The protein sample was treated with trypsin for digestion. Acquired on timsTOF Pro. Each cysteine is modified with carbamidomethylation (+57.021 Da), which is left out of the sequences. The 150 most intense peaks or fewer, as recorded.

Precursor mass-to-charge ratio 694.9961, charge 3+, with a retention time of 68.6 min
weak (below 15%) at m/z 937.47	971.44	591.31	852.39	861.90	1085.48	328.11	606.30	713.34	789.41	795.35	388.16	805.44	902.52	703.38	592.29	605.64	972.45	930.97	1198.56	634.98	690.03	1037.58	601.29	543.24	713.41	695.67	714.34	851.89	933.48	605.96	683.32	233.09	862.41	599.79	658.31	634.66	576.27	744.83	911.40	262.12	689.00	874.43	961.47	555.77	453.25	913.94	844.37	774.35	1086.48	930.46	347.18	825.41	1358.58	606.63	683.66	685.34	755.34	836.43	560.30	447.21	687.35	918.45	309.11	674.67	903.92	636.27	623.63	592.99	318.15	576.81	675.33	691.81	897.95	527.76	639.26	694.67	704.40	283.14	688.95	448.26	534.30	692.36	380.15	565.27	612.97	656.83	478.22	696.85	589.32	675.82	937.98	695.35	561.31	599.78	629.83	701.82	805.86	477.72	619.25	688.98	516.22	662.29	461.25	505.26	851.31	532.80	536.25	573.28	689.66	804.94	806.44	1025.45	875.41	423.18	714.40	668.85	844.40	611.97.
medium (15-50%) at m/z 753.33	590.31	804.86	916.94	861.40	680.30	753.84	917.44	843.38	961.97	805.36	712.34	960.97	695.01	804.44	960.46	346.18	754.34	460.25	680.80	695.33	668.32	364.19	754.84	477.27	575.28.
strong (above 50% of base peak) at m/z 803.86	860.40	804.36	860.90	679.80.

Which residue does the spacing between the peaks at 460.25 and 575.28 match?
Gap: 115.03 | Match: aspartate (D) | Residue mass: 115.03

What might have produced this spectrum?
YSILTFCINQMHDGVER
Chance of being right: 99%
Could also be: nothing close

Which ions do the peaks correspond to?
| m/z | ion |
|---|---|
| 460.25 | y4 |
| 575.28 | y5 |
| 712.34 | y6 |
| 843.38 | y7 |
| 971.44 | y8 |
| 1085.48 | y9 |
| 543.24 | y9^2+ |
| 1198.56 | y10 |
| 599.79 | y10^2+ |
| 1358.58 | y11 |
| 679.80 | y11^2+ |
| 753.33 | y12^2+ |
| 803.86 | y13^2+ |
| 860.40 | y14^2+ |
| 916.94 | y15^2+ |
| 960.46 | y16^2+ |
| 364.19 | b3 |
| 477.27 | b4 |
| 477.72 | y8-NH3^2+ |
| 744.83 | y12-NH3^2+ |
| 795.35 | y13-NH3^2+ |
| 851.89 | y14-NH3^2+ |
| 233.09 | b2-H2O |
| 346.18 | b3-H2O |
| 560.30 | b5-H2O |
| 689.00 | parent-H2O^3+ |
| 388.16 | int. CIN |
| 516.22 | int. CINQ |
| 461.25 | y4 13C |
| 478.22 | y8-NH3^2+ 13C |
| 680.30 | y11^2+ 13C |
| 713.34 | y6 13C |
| 753.84 | y12^2+ 13C |
| 754.34 | y12^2+ 13C2 |
| 754.84 | y12^2+ 13C3 |
| 804.36 | y13^2+ 13C |
| 804.86 | y13^2+ 13C2 |
| 805.36 | y13^2+ 13C3 |
| 852.39 | y14-NH3^2+ 13C |
| 860.90 | y14^2+ 13C |
| 861.40 | y14^2+ 13C2 |
| 861.90 | y14^2+ 13C3 |
| 917.44 | y15^2+ 13C |
| 960.97 | y16^2+ 13C |
| 961.47 | y16^2+ 13C2 |
| 972.45 | y8 13C |
| 1086.48 | y9 13C |

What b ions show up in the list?
b3 and b4.

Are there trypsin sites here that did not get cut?
Zero.

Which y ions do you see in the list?
y4, y5, y6, y7, y8, y9, y10, y11, y12, y13, y14, y15 and y16.

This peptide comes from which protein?
Huntingtin-interacting protein 1 (OXD698_LOCUS19057, A0A819C9F1, Adineta steineri), residues 741 to 757 (other genes whose proteins hold it: 1).